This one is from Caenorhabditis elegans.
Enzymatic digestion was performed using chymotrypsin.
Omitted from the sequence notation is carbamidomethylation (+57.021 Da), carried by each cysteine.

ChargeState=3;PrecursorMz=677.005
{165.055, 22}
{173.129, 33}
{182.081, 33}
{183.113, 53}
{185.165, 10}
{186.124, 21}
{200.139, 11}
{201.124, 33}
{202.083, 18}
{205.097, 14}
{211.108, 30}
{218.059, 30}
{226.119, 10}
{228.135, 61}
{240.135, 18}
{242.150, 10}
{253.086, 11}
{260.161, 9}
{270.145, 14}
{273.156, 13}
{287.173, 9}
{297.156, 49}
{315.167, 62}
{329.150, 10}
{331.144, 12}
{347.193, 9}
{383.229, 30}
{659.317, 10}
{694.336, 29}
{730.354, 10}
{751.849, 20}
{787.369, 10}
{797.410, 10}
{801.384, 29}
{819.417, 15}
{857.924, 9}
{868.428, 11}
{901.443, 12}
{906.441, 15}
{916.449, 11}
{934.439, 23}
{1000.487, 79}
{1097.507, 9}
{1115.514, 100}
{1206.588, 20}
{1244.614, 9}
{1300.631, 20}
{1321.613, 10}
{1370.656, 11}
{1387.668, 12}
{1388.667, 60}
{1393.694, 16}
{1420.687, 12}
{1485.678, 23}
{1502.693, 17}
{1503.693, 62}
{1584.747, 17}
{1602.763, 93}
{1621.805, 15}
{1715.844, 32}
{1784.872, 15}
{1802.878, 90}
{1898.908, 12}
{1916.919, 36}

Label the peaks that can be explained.
y1 +Y 182.081, y2 +F 329.150, y7 787.369, y9 +GR 1000.487, y10 +N[Deamidated] 1115.514, y12 +GK 1300.631, y13 +S 1387.668, y13++ 694.336, y14 +D 1502.693, y14++ 751.849, y15++ +V 801.384, y16++ +L 857.924, y17++ +S 901.443, b2 +LN 228.135, b3 +S 315.167, y10-H2O 1097.507, y15-NH3 1584.747, y18-NH3 1898.908, b2-NH3 211.108, b3-H2O 297.156, a2 200.139, a3 287.173, int. SL-CO 173.129, int. SL-H2O 183.113, int. GK 186.124, int. SL 201.124, int. NS 202.083, int. GF 205.097, int. SGK 273.156

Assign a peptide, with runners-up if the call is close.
{"LNSLVDSGKN[Deamidated]GRKSGEGFY": "99%"}

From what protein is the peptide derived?
Probable 3-hydroxyacyl-CoA dehydrogenase B0272.3 (B0272.3, P41938), residues 288 to 306.